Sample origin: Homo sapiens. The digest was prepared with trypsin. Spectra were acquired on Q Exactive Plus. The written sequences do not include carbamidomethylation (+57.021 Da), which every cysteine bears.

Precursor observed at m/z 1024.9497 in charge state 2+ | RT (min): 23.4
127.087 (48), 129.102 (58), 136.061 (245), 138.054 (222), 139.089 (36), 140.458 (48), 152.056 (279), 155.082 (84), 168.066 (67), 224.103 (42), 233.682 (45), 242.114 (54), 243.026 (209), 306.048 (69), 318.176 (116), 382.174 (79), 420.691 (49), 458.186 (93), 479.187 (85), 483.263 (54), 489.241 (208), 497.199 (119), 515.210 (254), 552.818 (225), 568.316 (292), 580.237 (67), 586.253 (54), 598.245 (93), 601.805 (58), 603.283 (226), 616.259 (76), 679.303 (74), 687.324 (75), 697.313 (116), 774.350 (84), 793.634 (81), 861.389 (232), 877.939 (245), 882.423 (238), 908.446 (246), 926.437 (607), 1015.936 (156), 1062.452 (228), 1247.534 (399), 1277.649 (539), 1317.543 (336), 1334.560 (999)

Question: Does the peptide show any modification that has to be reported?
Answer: No, none.

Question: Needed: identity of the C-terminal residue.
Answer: K = lysine.

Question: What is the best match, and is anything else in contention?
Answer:
#1 GPSGTDTVSGQSNSGNNGNNGK [very strong]

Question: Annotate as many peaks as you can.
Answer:
  127.087 a2
  129.102 y1-H2O
  155.082 b2
  224.103 b3-H2O
  242.114 b3
  318.176 y3
  382.174 b5-H2O
  458.186 internal PSGTD
  489.241 y5
  497.199 b6-H2O
  515.210 b6
  586.253 y6-NH3
  598.245 b7-H2O
  603.283 y6
  616.259 b7
  697.313 b8-H2O
  774.350 y8
  861.389 y9
  1015.936 precursor-H2O++
  1062.452 y11
  1247.534 y13
  1317.543 y14-NH3
  1334.560 y14

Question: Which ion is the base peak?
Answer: You are looking at y14 at m/z 1334.560, which corresponds to the last 14 residues (SGQSNSGNNGNNGK), charge 1+.

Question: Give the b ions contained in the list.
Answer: b2, b3, b6 and b7.